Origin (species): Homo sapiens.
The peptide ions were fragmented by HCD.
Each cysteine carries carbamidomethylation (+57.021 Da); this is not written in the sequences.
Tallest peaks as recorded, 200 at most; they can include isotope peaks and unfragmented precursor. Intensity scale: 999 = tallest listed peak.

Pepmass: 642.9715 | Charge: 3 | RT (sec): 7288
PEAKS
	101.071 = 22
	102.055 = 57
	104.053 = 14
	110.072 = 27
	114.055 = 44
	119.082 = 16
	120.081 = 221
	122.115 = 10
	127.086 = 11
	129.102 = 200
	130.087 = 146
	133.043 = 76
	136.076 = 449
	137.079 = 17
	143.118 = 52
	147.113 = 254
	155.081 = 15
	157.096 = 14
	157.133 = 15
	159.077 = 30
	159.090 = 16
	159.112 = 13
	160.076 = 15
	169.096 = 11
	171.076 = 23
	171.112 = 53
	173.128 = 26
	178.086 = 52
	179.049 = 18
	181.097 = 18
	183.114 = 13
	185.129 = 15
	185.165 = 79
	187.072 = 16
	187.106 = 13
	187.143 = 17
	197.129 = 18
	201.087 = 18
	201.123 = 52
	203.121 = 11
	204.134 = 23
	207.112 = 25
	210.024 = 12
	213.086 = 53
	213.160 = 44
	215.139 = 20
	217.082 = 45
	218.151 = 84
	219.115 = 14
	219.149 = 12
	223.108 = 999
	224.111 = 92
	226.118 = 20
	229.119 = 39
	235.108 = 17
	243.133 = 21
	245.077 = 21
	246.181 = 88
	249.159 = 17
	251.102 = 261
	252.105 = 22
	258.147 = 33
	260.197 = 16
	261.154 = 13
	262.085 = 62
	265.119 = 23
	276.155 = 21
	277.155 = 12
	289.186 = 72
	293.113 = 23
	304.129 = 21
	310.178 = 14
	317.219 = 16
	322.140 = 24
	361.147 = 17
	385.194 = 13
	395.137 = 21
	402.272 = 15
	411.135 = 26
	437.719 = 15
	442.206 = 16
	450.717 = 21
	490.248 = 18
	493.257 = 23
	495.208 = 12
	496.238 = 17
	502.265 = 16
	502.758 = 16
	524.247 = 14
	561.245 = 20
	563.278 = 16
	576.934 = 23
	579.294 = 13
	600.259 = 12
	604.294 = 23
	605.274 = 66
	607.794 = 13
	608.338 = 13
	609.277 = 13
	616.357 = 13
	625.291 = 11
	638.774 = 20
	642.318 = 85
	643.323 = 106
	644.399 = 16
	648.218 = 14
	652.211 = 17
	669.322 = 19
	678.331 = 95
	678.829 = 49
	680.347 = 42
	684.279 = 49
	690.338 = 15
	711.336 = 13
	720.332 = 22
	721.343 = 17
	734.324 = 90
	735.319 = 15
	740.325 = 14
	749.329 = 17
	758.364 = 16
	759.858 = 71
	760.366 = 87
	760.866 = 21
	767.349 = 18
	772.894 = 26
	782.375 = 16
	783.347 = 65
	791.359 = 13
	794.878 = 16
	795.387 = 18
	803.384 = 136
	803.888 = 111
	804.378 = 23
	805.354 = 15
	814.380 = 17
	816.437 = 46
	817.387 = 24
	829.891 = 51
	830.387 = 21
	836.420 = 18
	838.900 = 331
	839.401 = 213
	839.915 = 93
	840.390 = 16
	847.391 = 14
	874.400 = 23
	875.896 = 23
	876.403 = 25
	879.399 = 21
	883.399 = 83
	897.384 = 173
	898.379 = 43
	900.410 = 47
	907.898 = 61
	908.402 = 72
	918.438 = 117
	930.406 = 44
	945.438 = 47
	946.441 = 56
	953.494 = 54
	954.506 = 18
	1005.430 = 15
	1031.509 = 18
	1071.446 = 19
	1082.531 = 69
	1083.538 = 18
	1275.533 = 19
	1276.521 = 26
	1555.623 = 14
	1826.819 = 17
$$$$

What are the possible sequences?
SYASYCIEHGDLELAAK - secure, 99%

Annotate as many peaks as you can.
imm. E at 102.055; imm. H at 110.072; y1-H2O at 129.102; y1-NH3 at 130.087; imm. C(cam) at 133.043; imm. Y at 136.076; imm. Y M+1 at 137.079; y1 at 147.113; int(LA-CO) at 157.133; int(AS) at 159.077; int(LA) at 185.129; y2-NH3 at 201.123; int(YA-CO) at 207.112; int(IE-CO) at 215.139; y2 at 218.151; a2 at 223.108; a2 M+1 at 224.111; int(DL) at 229.119; int(YA) at 235.108; int(IE) at 243.133; b2 at 251.102; b2 M+1 at 252.105; y3 at 289.186; b3-H2O at 304.129; b3 at 322.140; y4 at 402.272; int(SYC) at 411.135; y12-H2O++ at 669.322; y12++ at 678.331; y12++ M+1 at 678.829; y13++ at 759.858; y13++ M+1 at 760.366; y13++ M+2 at 760.866; y14-NH3++ at 794.878; y14-NH3++ M+1 at 795.387; y14++ at 803.384; y14++ M+1 at 803.888; y8 at 816.437; y15-H2O++ at 829.891; y15-H2O++ M+1 at 830.387; y15++ at 838.900; y15++ M+1 at 839.401; y9 at 953.494; y10 at 1082.531; y10 M+1 at 1083.538
Probable second peptide in the scan: HISEGCVFIYCQVGEK, 3+, precursor 642.64. Ions: y2 at 276.155; b5 at 524.247; b6 at 684.279; y6 at 720.332; b7 at 783.347; y7 at 883.399; b8 at 930.406